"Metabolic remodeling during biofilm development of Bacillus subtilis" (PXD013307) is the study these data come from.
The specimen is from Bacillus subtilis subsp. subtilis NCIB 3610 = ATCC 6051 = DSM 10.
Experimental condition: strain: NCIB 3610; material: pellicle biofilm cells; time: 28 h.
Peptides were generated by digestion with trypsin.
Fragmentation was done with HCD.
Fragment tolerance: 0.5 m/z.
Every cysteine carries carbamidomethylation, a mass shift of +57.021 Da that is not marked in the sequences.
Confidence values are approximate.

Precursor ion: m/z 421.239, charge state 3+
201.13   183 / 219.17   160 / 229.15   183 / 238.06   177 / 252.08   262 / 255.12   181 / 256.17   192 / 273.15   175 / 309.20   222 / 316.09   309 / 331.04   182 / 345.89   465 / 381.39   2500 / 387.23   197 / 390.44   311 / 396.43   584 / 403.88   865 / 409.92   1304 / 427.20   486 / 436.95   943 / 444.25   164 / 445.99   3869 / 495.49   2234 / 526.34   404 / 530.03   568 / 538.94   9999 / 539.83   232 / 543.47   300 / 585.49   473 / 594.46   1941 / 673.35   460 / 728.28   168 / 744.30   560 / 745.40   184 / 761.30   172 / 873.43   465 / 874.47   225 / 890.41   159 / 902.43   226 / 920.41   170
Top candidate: GQSVEAFVLRR, firm
Modified residues: none
Calculated monoisotopic mass: 1260.6939 Da
Backbone bonds with an ion: 7 of 10
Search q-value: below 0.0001
From protein: Alkaline phosphatase D (phoD, P42251)
Location: 281-291
Protein's organism: Bacillus subtilis
Observed mass: 1260.695 Da
Order not shown by the fragments: G1-Q2, L9-R11
Peak labels:
201.13   183 (unknown) / 219.17   160 (unknown) / 229.15   183 (unknown) / 238.06   177 (unknown) / 252.08   262 (unknown) / 255.12   181 (unknown) / 256.17   192 (unknown) / 273.15   175 (unknown) / 309.20   222 (unknown) / 316.09   309 (unknown) / 331.04   182 (unknown) / 345.89   465 (y5++) / 381.39   2500 (y6++) / 387.23   197 (unknown) / 390.44   311 (unknown) / 396.43   584 (unknown) / 403.88   865 (unknown) / 409.92   1304 (b8++) / 427.20   486 (y3-NH3) / 436.95   943 (y7-H2O++) / 444.25   164 (unknown) / 445.99   3869 (y7++) / 495.49   2234 (y8++) / 526.34   404 (y4-NH3) / 530.03   568 (y9-H2O++) / 538.94   9999 (y9++) / 539.83   232 (unknown) / 543.47   300 (y4) / 585.49   473 (unknown) / 594.46   1941 (unknown) / 673.35   460 (y5-NH3) / 728.28   168 (unknown) / 744.30   560 (unknown) / 745.40   184 (unknown) / 761.30   172 (unknown) / 873.43   465 (y7-NH3) / 874.47   225 (y7-NH3 13C) / 890.41   159 (unknown) / 902.43   226 (unknown) / 920.41   170 (unknown)